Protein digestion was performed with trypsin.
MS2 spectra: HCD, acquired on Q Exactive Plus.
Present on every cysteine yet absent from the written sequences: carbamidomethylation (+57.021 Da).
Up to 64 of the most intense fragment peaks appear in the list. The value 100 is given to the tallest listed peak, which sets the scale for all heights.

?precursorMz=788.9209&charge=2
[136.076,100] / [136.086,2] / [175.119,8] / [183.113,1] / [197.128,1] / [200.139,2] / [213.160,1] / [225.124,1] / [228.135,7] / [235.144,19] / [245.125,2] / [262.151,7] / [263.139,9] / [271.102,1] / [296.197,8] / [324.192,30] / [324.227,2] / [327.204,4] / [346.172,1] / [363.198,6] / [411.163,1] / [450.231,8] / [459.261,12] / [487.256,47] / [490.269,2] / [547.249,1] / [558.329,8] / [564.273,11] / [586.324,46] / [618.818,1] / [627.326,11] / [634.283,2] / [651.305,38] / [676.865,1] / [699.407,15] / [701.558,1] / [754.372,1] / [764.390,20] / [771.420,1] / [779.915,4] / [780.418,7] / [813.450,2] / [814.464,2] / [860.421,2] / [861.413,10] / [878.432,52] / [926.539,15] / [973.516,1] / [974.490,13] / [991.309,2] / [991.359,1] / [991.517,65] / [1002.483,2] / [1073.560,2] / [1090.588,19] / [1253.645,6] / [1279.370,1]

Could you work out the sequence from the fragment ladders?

Precursor (2+) at m/z 788.9209: neutral mass 1575.827 Da.

The y-ion series, read from the C-terminus, with a start of 19.018 (water plus a proton):
y1 175.119: +156.101 = R
y2 262.151: +87.032 = S
y3 363.198: +101.047 = T
y4 450.231: +87.033 = S
y5 564.273: +114.042 = N
y6 651.305: +87.032 = S
y7 764.390: +113.085 = L/I
y8 878.432: +114.042 = N
y9 991.517: +113.085 = L/I
y10 1090.588: +99.071 = V
y11 1253.645: +163.057 = Y
The gap from the last y ion to the whole peptide (MH+) is 323.19, which corresponds to a gap, left open

b ladder (N-terminus first), start = proton (1.007):
b? 225.124: +224.117 = a gap, left open
b? 324.192: +99.068 = V
b? 487.256: +163.064 = Y
b? 586.324: +99.068 = V
b? 699.407: +113.083 = L/I
b? 813.450: +114.043 = N
b? 926.539: +113.089 = L/I

So far the sequence reads [gap 224.117]VYVLNLSNSTSR, with masses in place of the unread parts. I and L are not distinguished.

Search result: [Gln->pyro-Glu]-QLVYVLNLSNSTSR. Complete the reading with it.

[Gln->pyro-Glu]-QL weighs 224.116, for the gap of 224.117.
Calculated mass 1575.826 Da; observed 1575.827 Da.

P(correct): 99%
Peak assignments: Y immonium 136.076; y1 175.119; a2 197.128; int. LN-CO 200.139; int. LV 213.160; b2 225.124; int. LN 228.135; int. VY-CO 235.144; y2-NH3 245.125; y2 262.151; int. VY 263.139; a3 296.197; b3 324.192; int. VLN 327.204; y3-NH3 346.172; y3 363.198; y4 450.231; a4 459.261; b4 487.256; int. YVLN 490.269; y5-NH3 547.249; a5 558.329; y5 564.273; b5 586.324; y11-NH3^2 618.818; y11^2 627.326; y6-NH3 634.283; y6 651.305; y12^2 676.865; b6 699.407; y7 764.390; precursor-H2O^2 779.915; b7 813.450; y8-H2O 860.421; y8-NH3 861.413; y8 878.432; b8 926.539; y9-H2O 973.516; y9-NH3 974.490; y9 991.517; y10-NH3 1073.560; y10 1090.588; y11 1253.645